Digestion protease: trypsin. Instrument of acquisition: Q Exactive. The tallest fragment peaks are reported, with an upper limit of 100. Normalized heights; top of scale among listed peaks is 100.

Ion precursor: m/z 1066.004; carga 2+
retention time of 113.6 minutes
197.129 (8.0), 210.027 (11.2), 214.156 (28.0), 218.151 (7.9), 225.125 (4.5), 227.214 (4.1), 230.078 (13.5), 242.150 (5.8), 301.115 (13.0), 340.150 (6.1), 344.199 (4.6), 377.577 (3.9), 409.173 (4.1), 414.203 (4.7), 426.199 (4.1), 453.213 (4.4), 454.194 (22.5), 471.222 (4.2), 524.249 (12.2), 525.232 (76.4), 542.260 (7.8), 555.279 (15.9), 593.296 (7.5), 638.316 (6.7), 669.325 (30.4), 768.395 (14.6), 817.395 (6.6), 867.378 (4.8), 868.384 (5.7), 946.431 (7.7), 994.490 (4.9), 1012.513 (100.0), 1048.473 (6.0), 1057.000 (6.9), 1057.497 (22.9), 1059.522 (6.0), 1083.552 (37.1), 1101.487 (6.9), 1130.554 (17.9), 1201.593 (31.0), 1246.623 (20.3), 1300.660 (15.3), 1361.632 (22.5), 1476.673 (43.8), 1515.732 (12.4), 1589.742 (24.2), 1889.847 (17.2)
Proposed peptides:
1. QIDNALDDYAPFVNSSYAK (confidence 0.99)
Monoisotopic mass: 2129.9906 Da
Share of listed intensity explained: 82%
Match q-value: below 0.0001
Residues the ladder does not order: Q1-I2, D3-N4, P11-F12, S15-Y17, A18-K19
Assignments: a2 (214.156); y2 (218.151); b2-NH3 (225.125); int DN (230.078); b2 (242.150); int DNA (301.115); b3-NH3 (340.150); int PFV (344.199); int SSYA (409.173); int IDNA (414.203); b4-H2O (453.213); b4-NH3 (454.194); b4 (471.222); b5-H2O (524.249); b5-NH3 (525.232); b5 (542.260); y5 (555.279); b6-NH3 (638.316); y6 (669.325); y7 (768.395); b8-H2O (867.378); b8-NH3 (868.384); y9-H2O (994.490); y9 (1012.513); b9 (1048.473); precursor-H2O++ (1057.000); precursor-NH3++ (1057.497); y10 (1083.552); b10-H2O (1101.487); y11 (1246.623); y12 (1361.632); y13 (1476.673); y14 (1589.742); y17 (1889.847)